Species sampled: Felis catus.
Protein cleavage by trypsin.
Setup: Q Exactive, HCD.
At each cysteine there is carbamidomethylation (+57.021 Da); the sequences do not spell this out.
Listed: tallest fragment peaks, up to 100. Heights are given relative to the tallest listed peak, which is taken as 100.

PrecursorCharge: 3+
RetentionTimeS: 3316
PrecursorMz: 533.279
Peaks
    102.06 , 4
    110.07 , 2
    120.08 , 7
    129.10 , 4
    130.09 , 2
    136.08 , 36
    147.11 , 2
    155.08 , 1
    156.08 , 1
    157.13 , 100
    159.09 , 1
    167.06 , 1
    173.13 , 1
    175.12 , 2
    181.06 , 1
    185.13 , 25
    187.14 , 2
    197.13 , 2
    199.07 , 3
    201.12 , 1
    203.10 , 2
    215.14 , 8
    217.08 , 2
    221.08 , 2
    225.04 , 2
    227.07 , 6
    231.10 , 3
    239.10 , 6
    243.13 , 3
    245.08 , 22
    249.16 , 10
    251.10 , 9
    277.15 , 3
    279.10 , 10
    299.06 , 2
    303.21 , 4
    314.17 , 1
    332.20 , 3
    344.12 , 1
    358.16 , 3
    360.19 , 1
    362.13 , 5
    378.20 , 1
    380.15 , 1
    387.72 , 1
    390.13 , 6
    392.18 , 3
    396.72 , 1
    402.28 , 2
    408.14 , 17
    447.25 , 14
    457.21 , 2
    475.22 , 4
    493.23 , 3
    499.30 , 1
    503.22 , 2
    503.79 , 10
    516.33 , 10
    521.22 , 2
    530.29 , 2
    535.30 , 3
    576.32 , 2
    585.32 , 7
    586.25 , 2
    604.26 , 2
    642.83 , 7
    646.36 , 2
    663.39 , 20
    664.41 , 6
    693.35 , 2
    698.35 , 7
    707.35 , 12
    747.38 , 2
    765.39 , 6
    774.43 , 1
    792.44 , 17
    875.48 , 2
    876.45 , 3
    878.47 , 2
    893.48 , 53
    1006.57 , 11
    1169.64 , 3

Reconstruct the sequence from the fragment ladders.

From precursor m/z 533.279 and charge 3+, the neutral mass comes to 1596.815 Da.

The y-ion series, read from the C-terminus, with a start of 19.018 (water plus a proton):
y1 147.11: +128.09 = K
y2 303.21: +156.10 = R
y3 402.28: +99.07 = V
y4 516.33: +114.05 = N
y5 663.39: +147.06 = F
y6 792.44: +129.05 = E
y7 893.48: +101.04 = T
y8 1006.57: +113.09 = L/I
y9 1169.64: +163.07 = Y
Last y ion to whole peptide (MH+): 428.18 = an unassigned stretch

b-ion series, N-terminus onward, starting at 1.007 (a proton):
b2 185.13: +184.12 = a gap, perhaps A + L/I
b3 314.17: +129.04 = E

Joining the ladders at b 314.17 and y 1169.64: 115.02 = D

Partial sequence: [184.12 Da]EDYLTEFNVRK. Read L as L or I.

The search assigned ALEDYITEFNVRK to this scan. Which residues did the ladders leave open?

- AL: calculated 184.121, observed 184.12
The whole peptide comes to 1596.815 Da, against 1596.815 measured.

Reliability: 99%
Annotation: 102.06 imm. E; 120.08 imm. F; 129.10 y1-H2O; 130.09 y1-NH3; 136.08 imm. Y; 147.11 y1; 157.13 a2; 185.13 b2; 187.14 internal IT-CO; 197.13 internal IT-H2O; 203.10 internal TE-CO; 215.14 internal IT; 217.08 internal ED-CO; 227.07 internal ED-H2O; 231.10 internal TE; 243.13 internal LE; 245.08 internal ED; 249.16 internal YI-CO; 251.10 internal DY-CO; 277.15 internal YI; 279.10 internal DY; 303.21 y2; 314.17 b3; 332.20 y5^2; 358.16 internal LED; 360.19 internal YIT-H2O; 378.20 internal YIT; 387.72 y6-H2O^2; 390.13 internal EDY-H2O; 392.18 internal DYI; 396.72 y6^2; 402.28 y3; 408.14 internal EDY; 447.25 y7^2; 493.23 internal DYIT; 499.30 y4-NH3; 503.79 y8^2; 516.33 y4; 521.22 internal LEDY; 576.32 y9-H2O^2; 585.32 y9^2; 642.83 y10^2; 646.36 y5-NH3; 663.39 y5; 698.35 y11-H2O^2; 707.35 y11^2; 774.43 y6-H2O; 792.44 y6; 875.48 y7-H2O; 876.45 y7-NH3; 893.48 y7; 1006.57 y8; 1169.64 y9